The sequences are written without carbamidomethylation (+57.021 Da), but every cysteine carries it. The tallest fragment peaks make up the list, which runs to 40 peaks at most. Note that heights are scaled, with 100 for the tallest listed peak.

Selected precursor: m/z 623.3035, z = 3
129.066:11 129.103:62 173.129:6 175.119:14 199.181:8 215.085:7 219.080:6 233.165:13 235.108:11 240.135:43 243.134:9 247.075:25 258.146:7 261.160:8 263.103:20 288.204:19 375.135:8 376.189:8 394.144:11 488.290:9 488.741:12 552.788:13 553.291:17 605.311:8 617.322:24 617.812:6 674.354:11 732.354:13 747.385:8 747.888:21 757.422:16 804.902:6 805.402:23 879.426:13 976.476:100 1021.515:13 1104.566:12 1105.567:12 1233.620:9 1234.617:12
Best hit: GAMDFIEKPFDEAELR
Confidence: very strong, 99%
Mods: none
Theoretical neutral mass: 1866.8822 Da
Matched intensity: 73%
From protein: Response regulator (styR, A0A095FFG9)
Ion assignments:
- 175.119: y1
- 288.204: y2
- 488.290: y4
- 617.322: y5
- 732.354: y6
- 879.426: y7
- 976.476: y8
- 488.741: y8^2
- 1104.566: y9
- 552.788: y9^2
- 1233.620: y10
- 747.385: y12^2
- 804.902: y13^2
- 129.066: b2
- 375.135: b4
- 219.080: internal-MD-CO
- 233.165: internal-FI-CO
- 235.108: internal-DF-CO
- 240.135: internal-EK-H2O
- 243.134: internal-IE
- 247.075: internal-MD
- 258.146: internal-EK
- 261.160: internal-FI
- 263.103: internal-DF
- 376.189: internal-DFI
- 394.144: internal-MDF
- 553.291: y9^2 iso1
- 1105.567: y9 iso1
- 1234.617: y10 iso1

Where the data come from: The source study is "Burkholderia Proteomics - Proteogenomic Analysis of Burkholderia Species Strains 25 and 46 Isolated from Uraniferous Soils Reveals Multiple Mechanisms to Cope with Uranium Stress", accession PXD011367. This one is from Burkholderia sp. H5.7(2011). The sample: strain: SRS-46; genome: SAMN08567954; material: cells; treatment: untreated (no uranium); dose: 0 µM uranium; time: 1 day; medium: 4 M medium with 0.04% yeast extract. The protein sample was treated with trypsin for digestion. The instrument was Q Exactive.